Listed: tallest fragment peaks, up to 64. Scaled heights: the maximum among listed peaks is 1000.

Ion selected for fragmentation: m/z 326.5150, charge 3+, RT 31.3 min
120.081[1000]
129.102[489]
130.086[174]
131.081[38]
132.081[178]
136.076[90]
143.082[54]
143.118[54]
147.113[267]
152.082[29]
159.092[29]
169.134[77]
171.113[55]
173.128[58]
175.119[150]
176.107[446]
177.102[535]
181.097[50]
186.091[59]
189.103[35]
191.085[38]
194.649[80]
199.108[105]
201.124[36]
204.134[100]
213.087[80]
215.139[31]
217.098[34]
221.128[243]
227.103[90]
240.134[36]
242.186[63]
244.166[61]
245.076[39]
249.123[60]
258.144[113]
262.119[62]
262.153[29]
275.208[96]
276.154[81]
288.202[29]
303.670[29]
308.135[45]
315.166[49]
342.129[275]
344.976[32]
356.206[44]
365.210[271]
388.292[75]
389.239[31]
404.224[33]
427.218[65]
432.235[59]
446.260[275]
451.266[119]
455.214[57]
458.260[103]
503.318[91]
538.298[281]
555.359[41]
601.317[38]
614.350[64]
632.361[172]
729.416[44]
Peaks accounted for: 147.113 -> y1 +K; 275.208 -> y2 +K; 388.292 -> y3 +L; 194.649 -> y3(2+); 503.318 -> y4 +D; 632.361 -> y5 +E; 729.416 -> y6 +P; 365.210 -> y6(2+); 249.123 -> b2 +FT; 129.102 -> y1-18; 130.086 -> y1-17; 614.350 -> y5-18; 356.206 -> y6-18(2+); 221.128 -> a2; 342.129 -> PED internal; 455.214 -> PEDL internal; 120.081 -> immonium F
Call: FTPEDLKK
Assignment confidence: 99%
Modified residues: none | Elemental formula: C45H72N10O14 | Monoisotopic mass: 976.5229 Da | Mass error: +0.2 ppm | Explained intensity: 46% | From protein: Centrosomal protein of 41 kDa (CEP41, Q9BYV8) | Protein positions: 302-309

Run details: Origin (species): Homo sapiens. Conditions of this sample: clinical group: histologically normal; time: adult; material: testis; extract: basic reversed-phase peptide fractionation; method: basic reversed-phase fractionation, LTQ Orbitrap Elite; fraction: 03. Peptides were generated by digestion with trypsin. The experiment used HCD for fragmentation.